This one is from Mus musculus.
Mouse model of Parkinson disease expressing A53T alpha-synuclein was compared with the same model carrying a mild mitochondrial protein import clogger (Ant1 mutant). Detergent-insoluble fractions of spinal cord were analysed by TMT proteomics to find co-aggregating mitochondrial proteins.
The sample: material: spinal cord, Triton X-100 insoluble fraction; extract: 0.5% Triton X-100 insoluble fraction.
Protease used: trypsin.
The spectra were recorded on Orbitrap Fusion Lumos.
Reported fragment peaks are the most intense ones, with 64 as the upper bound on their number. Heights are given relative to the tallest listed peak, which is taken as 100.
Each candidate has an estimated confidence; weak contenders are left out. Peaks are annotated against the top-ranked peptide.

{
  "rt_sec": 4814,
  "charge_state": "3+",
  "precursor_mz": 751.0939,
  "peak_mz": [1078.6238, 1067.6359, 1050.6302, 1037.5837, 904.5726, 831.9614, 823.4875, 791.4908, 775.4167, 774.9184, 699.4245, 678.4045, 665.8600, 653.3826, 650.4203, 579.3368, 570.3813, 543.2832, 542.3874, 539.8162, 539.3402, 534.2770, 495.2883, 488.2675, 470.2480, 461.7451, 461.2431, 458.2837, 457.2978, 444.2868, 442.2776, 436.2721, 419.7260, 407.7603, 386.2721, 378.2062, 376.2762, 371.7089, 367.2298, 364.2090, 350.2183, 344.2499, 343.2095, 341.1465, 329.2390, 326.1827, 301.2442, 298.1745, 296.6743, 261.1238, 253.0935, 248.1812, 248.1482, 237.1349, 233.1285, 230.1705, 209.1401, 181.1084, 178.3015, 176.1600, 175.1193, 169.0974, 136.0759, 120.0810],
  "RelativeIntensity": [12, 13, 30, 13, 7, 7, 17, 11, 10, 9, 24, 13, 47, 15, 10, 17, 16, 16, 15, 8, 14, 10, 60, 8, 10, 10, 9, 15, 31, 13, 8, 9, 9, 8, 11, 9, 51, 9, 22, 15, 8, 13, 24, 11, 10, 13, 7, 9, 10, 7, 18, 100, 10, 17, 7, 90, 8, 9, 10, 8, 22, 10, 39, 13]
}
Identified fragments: y1 = 175.12, y3 = 343.21, y4 = 442.28, y5 = 579.34, y6 = 678.40, y7 = 791.49, y8 = 904.57, y9 = 1067.64, b1 = 367.23, b2 = 495.29, b2++ = 248.15, b3++ = 296.67, b4++ = 378.21, b7++ = 543.28, y3-NH3 = 326.18, b5-H2O++ = 419.73, b6-H2O++ = 470.25, b7-H2O++ = 534.28, int. IVH = 350.22, immonium Y = 136.08, intact tag = 230.17
Candidate peptides:
* [TMT6plex]-HQPYTTQVYLIVHVPAR 0.99
Modifications: a TMT 6/10/11-plex tag on the N-terminus; Molecular formula: C102[13C]4H164N27[15N]O26; Error: +5.4 ppm; Bonds covered: 13 of 16; Source protein: IgLON family member 5 (Iglon5, Q8HW98); Species: Mus musculus; Order taken from the database: T5-Q7, P15-A16
Probably mixed in: [TMT6plex]-RPAIFTYHDVGLNYK[TMT6plex] (3+), giving y1 = 376.28, y2 = 539.34, y3 = 653.38, y5 = 823.49, y7 = 1037.58, b7 = 1078.62